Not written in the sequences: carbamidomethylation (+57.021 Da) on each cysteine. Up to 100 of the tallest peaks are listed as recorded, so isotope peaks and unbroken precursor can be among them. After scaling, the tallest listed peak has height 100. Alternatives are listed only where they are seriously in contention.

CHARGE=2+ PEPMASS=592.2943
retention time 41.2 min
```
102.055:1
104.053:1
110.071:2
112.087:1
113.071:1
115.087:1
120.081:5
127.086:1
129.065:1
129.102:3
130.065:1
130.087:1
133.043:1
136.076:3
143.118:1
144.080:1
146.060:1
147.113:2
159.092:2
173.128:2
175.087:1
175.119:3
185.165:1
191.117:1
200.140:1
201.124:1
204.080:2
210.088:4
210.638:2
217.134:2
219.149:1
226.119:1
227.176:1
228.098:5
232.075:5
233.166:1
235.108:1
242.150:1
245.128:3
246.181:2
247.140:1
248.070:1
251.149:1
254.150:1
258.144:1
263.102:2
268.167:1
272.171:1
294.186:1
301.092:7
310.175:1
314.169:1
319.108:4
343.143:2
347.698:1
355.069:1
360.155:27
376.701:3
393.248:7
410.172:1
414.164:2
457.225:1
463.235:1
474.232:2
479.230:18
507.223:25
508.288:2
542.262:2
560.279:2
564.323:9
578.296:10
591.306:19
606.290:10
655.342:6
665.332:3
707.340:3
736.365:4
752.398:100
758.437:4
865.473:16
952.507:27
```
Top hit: KASYQSAWSR
Posterior probability: 90%
Competing matches: none found
Monoisotopic mass: 1182.5782 Da
Error: -3.5 ppm
Explained intensity: 10%
Bonds covered: 5 of 9
Source protein: Uncharacterized protein (PPAR00522_LOCUS20382, A0A7S0YVE9)
Location: 28-37
Marked peaks: 112.087 immonium R-NH3, 136.076 immonium Y, 159.092 immonium W, 175.119 y1, 200.140 b2, 245.128 y2-NH3, 560.279 b5-H2O, 578.296 b5, 606.290 y5, 665.332 b6, 736.365 b7

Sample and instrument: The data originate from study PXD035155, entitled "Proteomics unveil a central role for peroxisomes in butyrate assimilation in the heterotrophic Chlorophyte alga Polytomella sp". Organism of origin: Polytomella sp. SAG 198.80. Experimental condition: strain: SAG 198.80; material: cells; medium: HBP medium with butyrate (1 gC/L); time: exponential growth phase. The peptides result from digestion with trypsin. Run on Q Exactive HF.